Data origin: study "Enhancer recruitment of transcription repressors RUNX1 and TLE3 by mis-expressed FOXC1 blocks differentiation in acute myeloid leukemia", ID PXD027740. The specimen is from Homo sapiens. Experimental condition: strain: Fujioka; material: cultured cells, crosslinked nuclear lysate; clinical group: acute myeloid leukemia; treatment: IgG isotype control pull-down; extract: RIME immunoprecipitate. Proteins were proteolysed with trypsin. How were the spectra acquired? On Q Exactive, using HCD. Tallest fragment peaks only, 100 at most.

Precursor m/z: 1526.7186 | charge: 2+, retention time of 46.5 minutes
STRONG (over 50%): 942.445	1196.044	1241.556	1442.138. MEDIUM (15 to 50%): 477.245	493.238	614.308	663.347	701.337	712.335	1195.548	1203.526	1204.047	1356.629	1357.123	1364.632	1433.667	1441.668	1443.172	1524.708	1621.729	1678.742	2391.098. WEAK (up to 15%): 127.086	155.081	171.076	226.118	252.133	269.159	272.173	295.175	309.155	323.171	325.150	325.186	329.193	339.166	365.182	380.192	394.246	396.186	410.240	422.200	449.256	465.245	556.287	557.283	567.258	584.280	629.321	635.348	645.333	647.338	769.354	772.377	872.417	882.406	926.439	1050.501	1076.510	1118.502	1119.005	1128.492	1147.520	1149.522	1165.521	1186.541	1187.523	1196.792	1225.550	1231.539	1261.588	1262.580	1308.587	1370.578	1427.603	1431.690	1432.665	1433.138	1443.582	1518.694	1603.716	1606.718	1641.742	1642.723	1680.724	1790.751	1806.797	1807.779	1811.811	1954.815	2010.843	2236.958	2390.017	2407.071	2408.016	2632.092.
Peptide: GLPGPP[Oxidation]GAPGPQGFQGPPGEP[Oxidation]GEP[Oxidation]GASGPMGPR - less likely or GLP[Oxidation]GPPGAPGPQGFQGPPGEP[Oxidation]GEP[Oxidation]GASGPMGPR - less likely
The site of the modification is ambiguous.
Observed mass: 3051.423 Da
Identified fragments for the leading candidate: 272.173 y2 +PR, 329.193 y3 +G, 557.283 y5 +PM, 614.308 y6 +G, 701.337 y7 +S, 772.377 y8 +A, 942.445 y10 +P[Oxidation]G, 1128.492 y12 +GE, 1241.556 y13 +P[Oxidation], 1370.578 y14 +E, 1427.603 y15 +G, 1621.729 y17 +PP, 1678.742 y18 +G, 1806.797 y19 +Q, 1118.502 y23(2+), 1195.548 y25(2+) +PG, 1364.632 y29(2+), 1441.668 y31(2+) +PG, 325.186 b4, 663.347 b8, 1431.690 b16, 1603.716 y17-H2O, 1186.541 y25-H2O(2+), 1432.665 y31-H2O(2+), 1433.138 y31-NH3(2+), 645.333 b8-H2O, 635.348 a8, 226.118 int. GAP, 252.133 int. PGP, 309.155 int. GPPG, 323.171 int. APGP, 325.150 int. GPP[Oxidation]G, 339.166 int. PP[Oxidation]GA, 365.182 int. PGPP[Oxidation], 380.192 int. PGPQ, 396.186 int. P[Oxidation]GAPG, 422.200 int. PGPP[Oxidation]G, 493.238 int. PGPP[Oxidation]GA, 584.280 int. PGPQGF, 1196.044 y25(2+) M+1